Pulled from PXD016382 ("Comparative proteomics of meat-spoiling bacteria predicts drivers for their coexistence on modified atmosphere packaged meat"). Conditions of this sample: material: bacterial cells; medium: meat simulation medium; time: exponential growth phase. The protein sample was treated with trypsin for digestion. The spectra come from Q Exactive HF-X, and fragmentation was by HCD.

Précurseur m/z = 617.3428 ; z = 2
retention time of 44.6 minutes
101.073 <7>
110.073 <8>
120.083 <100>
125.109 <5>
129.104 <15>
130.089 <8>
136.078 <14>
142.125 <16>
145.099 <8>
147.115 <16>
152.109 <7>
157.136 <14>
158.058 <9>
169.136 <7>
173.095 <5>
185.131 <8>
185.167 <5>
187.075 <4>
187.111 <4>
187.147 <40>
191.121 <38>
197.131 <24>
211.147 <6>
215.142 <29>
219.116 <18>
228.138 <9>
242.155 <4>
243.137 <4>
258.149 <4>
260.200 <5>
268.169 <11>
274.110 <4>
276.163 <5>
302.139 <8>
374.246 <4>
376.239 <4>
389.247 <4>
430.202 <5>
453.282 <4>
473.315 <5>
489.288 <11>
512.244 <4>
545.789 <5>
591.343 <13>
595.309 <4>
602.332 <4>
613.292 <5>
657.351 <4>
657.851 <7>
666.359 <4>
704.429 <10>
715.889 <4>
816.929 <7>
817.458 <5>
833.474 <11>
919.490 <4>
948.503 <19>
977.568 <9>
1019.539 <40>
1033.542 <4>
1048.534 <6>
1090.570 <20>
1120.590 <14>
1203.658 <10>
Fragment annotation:
| m/z | ion |
|---|---|
| 147.12 | y1 |
| 276.16 | y2 |
| 389.25 | y3 |
| 591.34 | y5 |
| 704.43 | y6 |
| 833.47 | y7 |
| 948.50 | y8 |
| 1019.54 | y9 |
| 1120.59 | y10 |
| 215.14 | b2 |
| 129.10 | y1-H2O |
| 130.09 | y1-NH3 |
| 258.15 | y2-H2O |
| 197.13 | b2-H2O |
| 268.17 | b3-H2O |
| 512.24 | b5-H2O |
| 187.15 | a2 |
Interpretation: LTADELTTIEK (near certain)
Mods: none | Monoisotopic mass: 1232.6500 Da | Precursor mass error: +17.0 ppm | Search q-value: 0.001 | Precursor neutral mass: 1232.671 Da | Order not fixed by the main ion series: none